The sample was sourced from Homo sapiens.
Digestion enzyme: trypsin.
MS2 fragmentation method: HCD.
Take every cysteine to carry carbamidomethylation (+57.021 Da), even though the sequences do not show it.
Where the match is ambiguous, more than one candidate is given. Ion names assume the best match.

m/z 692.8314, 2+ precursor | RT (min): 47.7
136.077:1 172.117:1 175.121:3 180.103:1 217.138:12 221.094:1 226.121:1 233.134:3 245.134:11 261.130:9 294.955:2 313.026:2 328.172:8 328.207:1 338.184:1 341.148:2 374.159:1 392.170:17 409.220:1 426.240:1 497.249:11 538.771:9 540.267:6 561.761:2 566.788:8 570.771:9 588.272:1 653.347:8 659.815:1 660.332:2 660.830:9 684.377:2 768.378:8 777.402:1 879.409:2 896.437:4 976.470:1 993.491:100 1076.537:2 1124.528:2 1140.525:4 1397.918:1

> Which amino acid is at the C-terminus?
R = arginine.

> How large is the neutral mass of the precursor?
1383.648 Da, where the mass equals 2 times (m/z − 1.00728).

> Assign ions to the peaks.
Imm-Y at 136.077; y1 at 175.121; a2 at 217.138; int PQ at 226.121; int LM[Oxidation]-CO at 233.134; b2 at 245.134; int LM[Oxidation] at 261.130; b3-CH4SO at 328.172; y2 at 338.184; int PQD at 341.148; b3-H2O at 374.159; b3 at 392.170; y3 at 409.220; y8++ at 497.249; y9-CH4SO++ at 538.771; y4 at 540.267; y9-H2O++ at 561.761; y9++ at 570.771; y5 at 653.347; precursor-CH4SO++ at 660.830; y6 at 768.378; y7-NH3 at 879.409; y7 at 896.437; y8-NH3 at 976.470; y8 at 993.491; y9 at 1140.525

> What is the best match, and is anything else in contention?
MLM[Oxidation]PQDIMAYR [very strong]

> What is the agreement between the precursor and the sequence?
Theoretical m/z = 692.8247, thus error = +9.6 ppm.

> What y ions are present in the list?
y1, y2, y3, y4, y5, y6, y7, y8 and y9.

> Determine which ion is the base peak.
m/z 993.491 is labelled y8, which refers to the last 8 residues (PQDIMAYR), charge 1+.